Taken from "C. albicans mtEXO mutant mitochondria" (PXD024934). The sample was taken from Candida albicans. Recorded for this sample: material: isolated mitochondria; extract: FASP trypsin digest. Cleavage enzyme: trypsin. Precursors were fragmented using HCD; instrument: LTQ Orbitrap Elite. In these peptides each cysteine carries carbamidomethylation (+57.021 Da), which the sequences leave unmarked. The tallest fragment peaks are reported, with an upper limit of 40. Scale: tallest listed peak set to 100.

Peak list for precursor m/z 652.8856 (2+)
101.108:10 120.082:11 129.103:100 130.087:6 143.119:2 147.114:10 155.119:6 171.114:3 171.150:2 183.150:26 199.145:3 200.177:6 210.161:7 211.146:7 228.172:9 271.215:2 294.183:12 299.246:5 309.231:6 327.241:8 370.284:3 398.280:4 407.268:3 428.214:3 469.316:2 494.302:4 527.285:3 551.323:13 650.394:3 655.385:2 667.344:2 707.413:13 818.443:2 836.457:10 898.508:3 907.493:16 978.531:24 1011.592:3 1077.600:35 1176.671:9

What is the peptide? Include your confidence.
KVVAAEGVGSLFK - 99%

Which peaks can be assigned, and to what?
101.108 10 a(1)+
120.082 11 immonium F
129.103 100 y(1)-H2O+
130.087 6 y(1)-NH3+
143.119 2 internal-VA-CO
147.114 10 y(1)+
155.119 6 ?
171.114 3 internal-VA
171.150 2 internal-VV-CO
183.150 26 ?
199.145 3 internal-VV
200.177 6 a(2)+
210.161 7 b(2)-H2O+
211.146 7 b(2)-NH3+
228.172 9 b(2)+
271.215 2 ?
294.183 12 y(2)+
299.246 5 a(3)+
309.231 6 b(3)-H2O+
327.241 8 b(3)+
370.284 3 a(4)+
398.280 4 b(4)+
407.268 3 y(3)+
428.214 3 ?
469.316 2 b(5)+
494.302 4 y(4)+
527.285 3 ?
551.323 13 y(5)+
650.394 3 y(6)+
655.385 2 b(7)+
667.344 2 ?
707.413 13 y(7)+
818.443 2 y(8)-H2O+
836.457 10 y(8)+
898.508 3 b(10)+
907.493 16 y(9)+
978.531 24 y(10)+
1011.592 3 b(11)+
1077.600 35 y(11)+
1176.671 9 y(12)+

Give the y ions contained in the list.
y1, y2, y3, y4, y5, y6, y7, y8, y9, y10, y11 and y12.

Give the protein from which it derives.
ADP/ATP translocase (PET9, Q5A516), residues 257 to 269.